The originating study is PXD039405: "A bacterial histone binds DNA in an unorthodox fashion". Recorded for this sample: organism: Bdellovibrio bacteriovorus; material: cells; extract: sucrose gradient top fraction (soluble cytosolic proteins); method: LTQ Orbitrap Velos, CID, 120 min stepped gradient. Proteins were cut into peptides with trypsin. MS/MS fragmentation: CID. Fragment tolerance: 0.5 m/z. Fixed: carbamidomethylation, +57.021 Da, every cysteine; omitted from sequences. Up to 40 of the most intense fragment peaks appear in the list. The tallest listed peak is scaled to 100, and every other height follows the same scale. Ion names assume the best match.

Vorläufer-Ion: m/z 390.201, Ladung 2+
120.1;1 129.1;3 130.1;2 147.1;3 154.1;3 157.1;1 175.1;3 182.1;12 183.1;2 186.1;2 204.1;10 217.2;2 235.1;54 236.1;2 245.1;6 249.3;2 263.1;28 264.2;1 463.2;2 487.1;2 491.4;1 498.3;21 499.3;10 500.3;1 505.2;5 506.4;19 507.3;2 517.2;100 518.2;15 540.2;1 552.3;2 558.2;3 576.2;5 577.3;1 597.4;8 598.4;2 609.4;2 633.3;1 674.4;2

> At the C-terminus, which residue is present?
Lysine, i.e. K.

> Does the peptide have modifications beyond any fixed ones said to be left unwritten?
The answer is no.

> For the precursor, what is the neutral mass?
Mass (neutral) 778.387 Da, computed as (m/z − 1.00728) × 2.

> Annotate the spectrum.
147.1 y1 +K; 204.1 y2 +G; 517.2 y5 +ELA; 263.1 b2 +DF; 505.2 b4 +EL; 576.2 b5 +A; 129.1 y1-H2O; 186.1 y2-H2O; 245.1 b2-H2O; 558.2 b5-H2O; 235.1 a2; 518.2 y5 iso1; 577.3 b5 iso1

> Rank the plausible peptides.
{"DFELAGK": "probable"}